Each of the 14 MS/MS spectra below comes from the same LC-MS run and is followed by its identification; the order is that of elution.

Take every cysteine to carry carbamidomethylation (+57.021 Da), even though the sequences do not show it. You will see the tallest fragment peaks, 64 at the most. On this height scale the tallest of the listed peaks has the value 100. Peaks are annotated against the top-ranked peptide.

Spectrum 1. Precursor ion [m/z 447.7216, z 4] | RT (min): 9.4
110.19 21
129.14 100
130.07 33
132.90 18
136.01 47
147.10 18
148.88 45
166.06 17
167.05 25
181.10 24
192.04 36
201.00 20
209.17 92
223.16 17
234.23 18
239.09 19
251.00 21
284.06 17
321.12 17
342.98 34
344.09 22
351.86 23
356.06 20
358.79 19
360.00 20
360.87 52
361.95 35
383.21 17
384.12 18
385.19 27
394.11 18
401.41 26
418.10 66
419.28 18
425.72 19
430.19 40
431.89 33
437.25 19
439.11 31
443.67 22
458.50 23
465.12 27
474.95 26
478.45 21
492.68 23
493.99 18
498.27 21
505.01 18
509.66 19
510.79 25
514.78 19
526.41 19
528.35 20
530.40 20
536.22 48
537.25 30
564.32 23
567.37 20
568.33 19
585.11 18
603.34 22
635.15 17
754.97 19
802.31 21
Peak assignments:
ion	m/z
y1	147.10
y2	234.23
y3	321.12
y4	418.10
y7	802.31
y8^2	458.50
y14^2	754.97
b2	209.17
b5	465.12
b6	536.22
b7	635.15
b10^2	493.99
y1-H2O	129.14
a2	181.10
b9^2 or a5	437.25
imm. H	110.19
y4 M+1	419.28
Putative IDs: {"AHAGQAVTHISCHPSSK": 0.99}

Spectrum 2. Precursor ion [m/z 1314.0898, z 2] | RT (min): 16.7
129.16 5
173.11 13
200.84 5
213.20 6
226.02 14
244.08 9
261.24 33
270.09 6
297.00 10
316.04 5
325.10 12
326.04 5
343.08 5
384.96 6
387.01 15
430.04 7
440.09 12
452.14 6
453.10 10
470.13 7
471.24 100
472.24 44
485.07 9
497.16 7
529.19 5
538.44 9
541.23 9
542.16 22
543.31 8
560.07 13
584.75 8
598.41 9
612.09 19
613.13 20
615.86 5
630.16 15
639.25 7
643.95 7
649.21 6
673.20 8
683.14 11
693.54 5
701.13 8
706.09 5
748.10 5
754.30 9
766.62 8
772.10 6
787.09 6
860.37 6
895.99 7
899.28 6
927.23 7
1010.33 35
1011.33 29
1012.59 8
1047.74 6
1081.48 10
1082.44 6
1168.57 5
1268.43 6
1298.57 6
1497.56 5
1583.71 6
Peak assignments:
ion	m/z
y2	261.24
y4	471.24
y5	542.16
y6	613.13
y10	1010.33
y11	1081.48
y12	1168.57
b2	173.11
b3	244.08
b7	630.16
b8	701.13
b9	772.10
y1-H2O	129.16
y4-H2O	453.10
b3-H2O	226.02
b4-H2O	297.00
b6-H2O	541.23
b7-H2O	612.09
b8-H2O	683.14
b9-H2O	754.30
b14-NH3	1268.43
a8	673.20
y4 M+1	472.24
y5 M+1	543.31
y11 M+1	1082.44
Putative IDs: {"TAAAEDAAADEDGPSSSAPANDAAPINK": 0.90}

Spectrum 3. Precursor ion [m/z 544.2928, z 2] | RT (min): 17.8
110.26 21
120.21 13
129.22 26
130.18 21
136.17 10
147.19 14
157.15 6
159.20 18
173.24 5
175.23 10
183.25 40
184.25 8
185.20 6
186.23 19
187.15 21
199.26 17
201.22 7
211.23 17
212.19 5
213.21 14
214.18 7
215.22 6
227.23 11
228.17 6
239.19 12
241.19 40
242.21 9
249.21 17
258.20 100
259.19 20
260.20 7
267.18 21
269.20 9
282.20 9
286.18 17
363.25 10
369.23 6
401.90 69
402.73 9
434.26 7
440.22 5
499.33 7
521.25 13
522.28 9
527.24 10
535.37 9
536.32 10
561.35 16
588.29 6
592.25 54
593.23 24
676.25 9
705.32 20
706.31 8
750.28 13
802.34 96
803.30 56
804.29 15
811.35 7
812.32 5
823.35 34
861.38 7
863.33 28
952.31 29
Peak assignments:
ion	m/z
y1	147.19
y3	363.25
y4	434.26
y5	521.25
y6	592.25
y7	705.32
y8	802.34
y8^2	401.90
b2	286.18
a2	258.20
p-H2O^2	535.37
y6 M+1	593.23
y7 M+1	706.31
y8 M+1	803.30
Putative IDs: {"WVPIASASEK": 0.99}

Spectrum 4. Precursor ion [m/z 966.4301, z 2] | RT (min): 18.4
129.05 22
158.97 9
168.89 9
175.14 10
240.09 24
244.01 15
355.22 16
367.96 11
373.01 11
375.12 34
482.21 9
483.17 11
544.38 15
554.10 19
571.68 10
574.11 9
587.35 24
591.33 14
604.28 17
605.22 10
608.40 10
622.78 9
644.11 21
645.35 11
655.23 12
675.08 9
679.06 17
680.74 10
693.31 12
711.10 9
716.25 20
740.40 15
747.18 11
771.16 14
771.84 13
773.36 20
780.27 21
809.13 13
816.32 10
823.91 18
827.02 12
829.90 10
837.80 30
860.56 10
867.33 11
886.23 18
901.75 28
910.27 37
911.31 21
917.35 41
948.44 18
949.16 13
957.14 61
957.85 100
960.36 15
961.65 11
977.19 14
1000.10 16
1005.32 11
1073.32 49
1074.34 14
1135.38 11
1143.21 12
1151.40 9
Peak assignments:
ion	m/z
y1	175.14
y3	375.12
y5	587.35
y6	644.11
y7	773.36
y8	910.27
y9	1073.32
y11^2	680.74
y12^2	716.25
y13^2	780.27
y14^2	837.80
y15^2	901.75
b3	373.01
b2-H2O	240.09
b4-H2O	483.17
b5-H2O	554.10
b6-H2O	655.23
b8-NH3	1005.32
p-H2O^2	957.14
imm. W	158.97
y8 M+1	911.31
y9 M+1	1074.34
Putative IDs: {"EQDQATWYHEGPDSLR": 0.99}

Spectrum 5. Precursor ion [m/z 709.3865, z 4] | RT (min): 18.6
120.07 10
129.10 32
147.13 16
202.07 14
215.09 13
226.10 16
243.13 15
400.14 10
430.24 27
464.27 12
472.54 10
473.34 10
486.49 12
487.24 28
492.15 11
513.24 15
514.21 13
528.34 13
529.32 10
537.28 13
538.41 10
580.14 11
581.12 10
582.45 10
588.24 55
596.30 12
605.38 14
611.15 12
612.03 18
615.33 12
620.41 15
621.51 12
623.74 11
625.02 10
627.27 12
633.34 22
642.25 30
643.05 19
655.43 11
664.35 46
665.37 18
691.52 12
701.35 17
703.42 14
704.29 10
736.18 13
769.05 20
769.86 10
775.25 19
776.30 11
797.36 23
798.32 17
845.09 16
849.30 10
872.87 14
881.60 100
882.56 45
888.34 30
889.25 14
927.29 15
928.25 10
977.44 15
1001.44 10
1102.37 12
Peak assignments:
ion	m/z
y1	147.13
y7	797.36
y11^2	625.02
y14^2	769.05
y14^3	513.24
y16^2	881.60
y16^3	588.24
y23^3	845.09
b2	202.07
b4	400.14
b5	537.28
b8^2	430.24
y1-H2O	129.10
Putative IDs: {"NSTPHHANITPQSSNPLLKPQQLLAK": 0.90}

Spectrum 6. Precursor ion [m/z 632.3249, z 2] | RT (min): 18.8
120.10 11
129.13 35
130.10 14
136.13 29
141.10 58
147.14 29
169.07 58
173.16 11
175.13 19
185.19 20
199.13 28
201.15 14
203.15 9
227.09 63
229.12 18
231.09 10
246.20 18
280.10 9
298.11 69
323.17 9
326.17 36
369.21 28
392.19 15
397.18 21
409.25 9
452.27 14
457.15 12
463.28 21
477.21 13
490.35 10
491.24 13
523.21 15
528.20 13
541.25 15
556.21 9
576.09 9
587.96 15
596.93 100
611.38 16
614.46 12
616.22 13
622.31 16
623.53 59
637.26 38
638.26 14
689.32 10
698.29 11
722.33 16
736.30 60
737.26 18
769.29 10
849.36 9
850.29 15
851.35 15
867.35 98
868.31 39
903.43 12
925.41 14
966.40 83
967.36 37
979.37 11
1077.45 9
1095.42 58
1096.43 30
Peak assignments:
ion	m/z
y1	147.14
y2	246.20
y3	409.25
y4	523.21
y5	637.26
y6	736.30
y7	867.35
y8	966.40
y9	1095.42
y10^2	596.93
b2	169.07
b3	298.11
b4	397.18
b5	528.20
y1-H2O	129.13
y2-NH3	229.12
y3-NH3	392.19
y9-H2O	1077.45
b3-H2O	280.10
a2	141.10
a4	369.21
p-H2O^2	623.53
imm. Y	136.13
y5 M+1	638.26
y6 M+1	737.26
y7 M+1	868.31
y8 M+1	967.36
y9 M+1	1096.43
Putative IDs: {"APEVMVNNYVK": 0.99}

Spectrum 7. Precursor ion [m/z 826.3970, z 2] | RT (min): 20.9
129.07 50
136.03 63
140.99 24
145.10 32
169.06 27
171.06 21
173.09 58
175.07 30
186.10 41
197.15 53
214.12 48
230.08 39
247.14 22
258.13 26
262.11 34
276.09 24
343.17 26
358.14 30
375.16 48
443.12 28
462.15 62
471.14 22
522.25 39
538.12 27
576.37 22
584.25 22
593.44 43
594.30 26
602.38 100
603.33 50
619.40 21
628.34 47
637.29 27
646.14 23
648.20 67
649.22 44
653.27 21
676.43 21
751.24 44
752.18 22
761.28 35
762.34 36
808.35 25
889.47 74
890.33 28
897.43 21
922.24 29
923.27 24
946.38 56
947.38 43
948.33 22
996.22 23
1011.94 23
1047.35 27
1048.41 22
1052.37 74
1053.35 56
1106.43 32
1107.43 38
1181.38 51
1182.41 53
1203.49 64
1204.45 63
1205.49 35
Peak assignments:
ion	m/z
y1	175.07
y2	262.11
y3	375.16
y4	522.25
y5	653.27
y9	1052.37
y10	1181.38
b2	173.09
b3	230.08
b4	358.14
b5	471.14
a2	145.10
a5	443.12
y9 M+1	1053.35
Putative IDs: {"TAGQLEGNNNMFLSR": 0.99}

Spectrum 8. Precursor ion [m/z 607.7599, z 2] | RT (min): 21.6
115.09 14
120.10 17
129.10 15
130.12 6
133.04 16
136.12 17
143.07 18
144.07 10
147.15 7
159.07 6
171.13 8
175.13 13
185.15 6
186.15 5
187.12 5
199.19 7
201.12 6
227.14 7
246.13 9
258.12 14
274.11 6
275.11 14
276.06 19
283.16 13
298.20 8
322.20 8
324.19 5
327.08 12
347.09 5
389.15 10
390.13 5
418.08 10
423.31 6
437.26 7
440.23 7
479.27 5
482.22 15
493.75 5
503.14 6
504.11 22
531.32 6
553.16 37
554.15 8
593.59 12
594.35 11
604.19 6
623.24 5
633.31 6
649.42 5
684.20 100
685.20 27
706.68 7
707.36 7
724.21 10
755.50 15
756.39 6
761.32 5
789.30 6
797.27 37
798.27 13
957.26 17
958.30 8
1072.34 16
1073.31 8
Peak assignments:
ion	m/z
y1	175.13
y2	322.20
y3	482.22
y4	553.16
y5	684.20
y6	797.27
y7	957.26
y7^2	479.27
y8	1072.34
b2	143.07
b3	258.12
b4	418.08
b5	531.32
a2	115.09
a5	503.14
imm. F	120.10
y4 M+1	554.15
y5 M+1	685.20
y6 M+1	798.27
y7 M+1	958.30
y8 M+1	1073.31
Putative IDs: {"AADCIMACFR": 0.99}

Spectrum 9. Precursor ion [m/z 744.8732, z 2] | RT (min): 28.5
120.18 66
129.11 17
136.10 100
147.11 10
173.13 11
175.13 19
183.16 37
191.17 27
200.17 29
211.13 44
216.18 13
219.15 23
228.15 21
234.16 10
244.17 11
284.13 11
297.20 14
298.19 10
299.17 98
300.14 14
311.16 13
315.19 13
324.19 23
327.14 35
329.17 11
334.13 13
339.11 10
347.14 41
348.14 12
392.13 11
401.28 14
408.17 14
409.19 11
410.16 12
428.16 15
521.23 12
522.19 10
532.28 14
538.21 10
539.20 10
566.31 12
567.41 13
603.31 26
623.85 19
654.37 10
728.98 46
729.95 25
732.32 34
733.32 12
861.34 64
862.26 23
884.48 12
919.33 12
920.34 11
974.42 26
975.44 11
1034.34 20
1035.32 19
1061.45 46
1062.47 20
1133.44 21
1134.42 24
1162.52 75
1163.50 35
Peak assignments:
ion	m/z
y1	175.13
y3	401.28
y4	532.28
y5	603.31
y6	732.32
y7	861.34
y8	974.42
y9	1061.45
y10	1162.52
b2	327.14
b3	428.16
b3-H2O	410.16
a2	299.17
y6 M+1	733.32
y7 M+1	862.26
y8 M+1	975.44
y9 M+1	1062.47
y10 M+1	1163.50
Putative IDs: {"YYTSLEEAMLLR": 0.99}

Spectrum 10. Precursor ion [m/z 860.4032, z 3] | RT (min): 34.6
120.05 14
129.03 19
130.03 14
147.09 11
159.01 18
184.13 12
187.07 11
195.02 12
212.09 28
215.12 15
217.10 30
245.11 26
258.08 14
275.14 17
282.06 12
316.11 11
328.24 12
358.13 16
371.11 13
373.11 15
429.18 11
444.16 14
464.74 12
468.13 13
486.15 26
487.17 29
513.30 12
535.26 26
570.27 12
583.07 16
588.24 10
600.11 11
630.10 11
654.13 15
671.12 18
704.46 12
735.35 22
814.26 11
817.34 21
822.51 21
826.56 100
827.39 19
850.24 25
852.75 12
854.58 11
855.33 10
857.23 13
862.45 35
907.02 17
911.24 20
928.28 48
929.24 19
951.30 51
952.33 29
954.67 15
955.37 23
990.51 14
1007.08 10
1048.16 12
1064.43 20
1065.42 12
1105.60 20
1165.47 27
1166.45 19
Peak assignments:
ion	m/z
y1	147.09
y2	275.14
y4	535.26
y6	735.35
y7	850.24
y8	951.30
y9	1064.43
y10	1165.47
y12^2	704.46
y14^2	826.56
y16^2	955.37
y17^2	990.51
y18^2	1048.16
y22^3	822.51
b2	212.09
b6	600.11
b7	671.12
b8	857.23
b9	928.28
y1-H2O	129.03
y2-NH3	258.08
b2-NH3	195.02
b3-NH3	282.06
b5-NH3	468.13
b7-NH3	654.13
b9-NH3	911.24
b6-NH3 or y10^2	583.07
p-H2O^3	854.58
imm. F	120.05
imm. W	159.01
b9 M+1	929.24
y8 M+1	952.33
y9 M+1	1065.42
y10 M+1	1166.45
Putative IDs: {"NPSDADAWAPFLETLTDAEMEKK": 0.99}

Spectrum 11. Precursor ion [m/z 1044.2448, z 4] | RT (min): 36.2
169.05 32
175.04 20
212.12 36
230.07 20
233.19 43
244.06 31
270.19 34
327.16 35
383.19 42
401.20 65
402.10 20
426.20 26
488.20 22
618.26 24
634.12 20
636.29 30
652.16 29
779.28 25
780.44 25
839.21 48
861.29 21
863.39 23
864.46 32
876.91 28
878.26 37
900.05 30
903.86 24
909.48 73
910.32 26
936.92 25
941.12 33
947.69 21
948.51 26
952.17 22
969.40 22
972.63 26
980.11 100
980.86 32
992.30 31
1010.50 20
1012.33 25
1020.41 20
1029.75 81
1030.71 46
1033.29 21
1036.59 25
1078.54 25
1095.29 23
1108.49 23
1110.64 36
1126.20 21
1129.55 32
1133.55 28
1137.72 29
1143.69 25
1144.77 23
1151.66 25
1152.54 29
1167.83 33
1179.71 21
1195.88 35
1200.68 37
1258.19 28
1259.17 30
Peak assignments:
ion	m/z
y1	175.04
y5	636.29
y7	863.39
y9	1078.54
y15^2	864.46
y16^2	900.05
y17^2	980.11
y18^2	1029.75
y19^2	1095.29
y20^2	1152.54
y22^2	1258.19
y22^3	839.21
y24^3	909.48
b8	878.26
b20^2	1108.49
y3-H2O	401.20
y5-H2O	618.26
b5-H2O	488.20
b21-H2O^2	1179.71
y3-H2O M+1	402.10
Putative IDs: {"LMGFGMQLLDQVDPNPDNMVCAGIIHTQSQQVGCLMR": 0.99}

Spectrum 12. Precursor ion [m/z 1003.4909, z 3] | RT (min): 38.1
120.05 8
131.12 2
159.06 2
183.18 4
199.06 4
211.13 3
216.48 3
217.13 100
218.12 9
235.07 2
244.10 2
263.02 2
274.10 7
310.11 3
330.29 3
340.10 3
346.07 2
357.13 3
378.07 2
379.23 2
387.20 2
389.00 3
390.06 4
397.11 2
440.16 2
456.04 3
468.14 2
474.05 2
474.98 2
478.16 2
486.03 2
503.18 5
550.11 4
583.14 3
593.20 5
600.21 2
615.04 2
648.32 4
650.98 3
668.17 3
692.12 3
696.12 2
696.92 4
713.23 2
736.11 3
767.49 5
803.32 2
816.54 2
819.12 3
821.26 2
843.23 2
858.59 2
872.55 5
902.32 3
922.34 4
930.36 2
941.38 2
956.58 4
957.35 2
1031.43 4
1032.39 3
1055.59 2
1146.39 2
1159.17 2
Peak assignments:
ion	m/z
y2	217.13
y3	330.29
b2	274.10
b3	389.00
b4	503.18
b5	600.21
b6	713.23
b8	941.38
b9	1055.59
b13^2	767.49
b15^2	872.55
y2-H2O	199.06
Putative IDs: {"LCDNPIEVNLEHVPIVSVGDDFDTLPT": 0.99}

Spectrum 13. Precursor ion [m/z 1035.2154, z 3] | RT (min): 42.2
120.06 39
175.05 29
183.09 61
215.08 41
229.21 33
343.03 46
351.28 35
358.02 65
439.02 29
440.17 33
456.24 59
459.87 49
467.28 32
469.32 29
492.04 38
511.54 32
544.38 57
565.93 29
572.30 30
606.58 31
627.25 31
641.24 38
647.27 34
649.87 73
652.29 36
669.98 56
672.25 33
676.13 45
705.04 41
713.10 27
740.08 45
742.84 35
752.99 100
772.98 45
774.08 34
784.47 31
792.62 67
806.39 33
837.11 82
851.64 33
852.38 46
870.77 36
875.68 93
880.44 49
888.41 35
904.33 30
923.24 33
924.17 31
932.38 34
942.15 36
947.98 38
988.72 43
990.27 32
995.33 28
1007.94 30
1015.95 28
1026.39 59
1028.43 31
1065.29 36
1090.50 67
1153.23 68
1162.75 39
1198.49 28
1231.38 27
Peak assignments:
ion	m/z
y1	175.05
y5	572.30
y15^2	806.39
y18^2	932.38
y22^2	1153.23
b3	343.03
b4	456.24
b17^2	904.33
b4-NH3	439.02
Putative IDs: {"DINITLEPEESPPGVSQPLALSMLGQVLR": 0.90}

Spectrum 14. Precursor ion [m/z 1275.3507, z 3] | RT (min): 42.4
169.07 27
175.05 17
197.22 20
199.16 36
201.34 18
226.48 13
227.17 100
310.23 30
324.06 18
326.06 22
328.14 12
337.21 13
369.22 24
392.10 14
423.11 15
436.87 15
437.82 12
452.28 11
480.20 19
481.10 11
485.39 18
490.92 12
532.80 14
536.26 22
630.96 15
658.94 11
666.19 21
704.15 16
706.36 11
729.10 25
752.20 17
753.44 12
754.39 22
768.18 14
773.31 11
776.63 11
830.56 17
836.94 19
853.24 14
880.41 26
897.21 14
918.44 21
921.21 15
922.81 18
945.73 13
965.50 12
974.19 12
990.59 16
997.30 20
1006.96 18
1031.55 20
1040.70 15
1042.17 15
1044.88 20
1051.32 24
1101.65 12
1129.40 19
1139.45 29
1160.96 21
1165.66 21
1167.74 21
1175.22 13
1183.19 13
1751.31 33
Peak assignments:
ion	m/z
y1	175.05
y3	369.22
y6	666.19
y8	880.41
y22^3	830.56
b2	227.17
b3	326.06
b4	423.11
b19^2	990.59
a2	199.16
y18^2 or y28^3	1044.88
Putative IDs: {"LLVPVLGLSNTDLTQGDRSPVDLFFMDTLPVTPPR": 0.90}

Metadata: Species listed for the study: Drosophila melanogaster and Homo sapiens. Experimental condition: strain: S2. Proteins were digested with trypsin. The spectra were recorded on Orbitrap Fusion. Fragment m/z values are accurate only to about 0.5.